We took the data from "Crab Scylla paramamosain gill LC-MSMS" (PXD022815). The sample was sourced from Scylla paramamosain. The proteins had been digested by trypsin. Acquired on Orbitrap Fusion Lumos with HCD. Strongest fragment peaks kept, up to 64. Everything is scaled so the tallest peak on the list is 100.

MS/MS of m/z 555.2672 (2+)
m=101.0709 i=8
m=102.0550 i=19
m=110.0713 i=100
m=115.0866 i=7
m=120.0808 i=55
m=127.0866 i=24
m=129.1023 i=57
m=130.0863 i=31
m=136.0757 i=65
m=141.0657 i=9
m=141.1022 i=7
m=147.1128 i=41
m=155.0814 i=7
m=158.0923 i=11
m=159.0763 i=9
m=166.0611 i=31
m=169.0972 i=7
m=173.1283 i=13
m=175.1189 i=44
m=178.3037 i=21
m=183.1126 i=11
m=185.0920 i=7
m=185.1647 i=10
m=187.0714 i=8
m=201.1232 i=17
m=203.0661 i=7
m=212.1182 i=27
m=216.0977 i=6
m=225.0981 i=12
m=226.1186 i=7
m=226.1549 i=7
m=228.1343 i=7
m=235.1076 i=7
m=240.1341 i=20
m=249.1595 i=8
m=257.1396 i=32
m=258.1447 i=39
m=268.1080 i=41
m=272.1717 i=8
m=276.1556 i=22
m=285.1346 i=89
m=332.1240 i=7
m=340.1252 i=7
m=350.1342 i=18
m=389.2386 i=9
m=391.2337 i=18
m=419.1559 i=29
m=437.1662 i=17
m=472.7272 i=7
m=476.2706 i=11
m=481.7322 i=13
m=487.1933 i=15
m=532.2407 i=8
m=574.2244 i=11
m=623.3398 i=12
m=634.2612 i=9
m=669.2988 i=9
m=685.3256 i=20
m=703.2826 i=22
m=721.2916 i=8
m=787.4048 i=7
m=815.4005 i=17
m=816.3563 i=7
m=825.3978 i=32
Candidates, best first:
#1 FHSDFSIEK	99%
Mods: none
Mass error: +0.8 ppm
Explained intensity: 58%
Bond coverage: 7 of 8
Protein match: Cubilin (O3P69_001286, A0AAW0URK2)
Species: Scylla paramamosain
Peak identities: 110.0713 (imm. H); 285.1346 (b2+); 129.1023 (y1-H2O+); 120.0808 (imm. F); 147.1128 (y1+); 258.1447 (y2-H2O+); 825.3978 (y7+); 257.1396 (a2+); 130.0863 (y1-NH3+); 276.1556 (y2+); 703.2826 (b6-H2O+); 102.0550 (imm. E); 350.1342 (internal-SDF); 437.1662 (internal-SDFS); 201.1232 (internal-SI); 487.1933 (b4+); 173.1283 (internal-SI-CO); 481.7322 (y8++); 225.0981 (internal-HS); 623.3398 (y5+); 183.1126 (internal-SI-H2O); 476.2706 (y4+); 389.2386 (y3+); 634.2612 (b5+); 721.2916 (b6+); 340.1252 (internal-HSD); 235.1076 (internal-FS); 203.0661 (internal-SD); 472.7272 (y8-H2O++); 332.1240 (internal-SDF-H2O)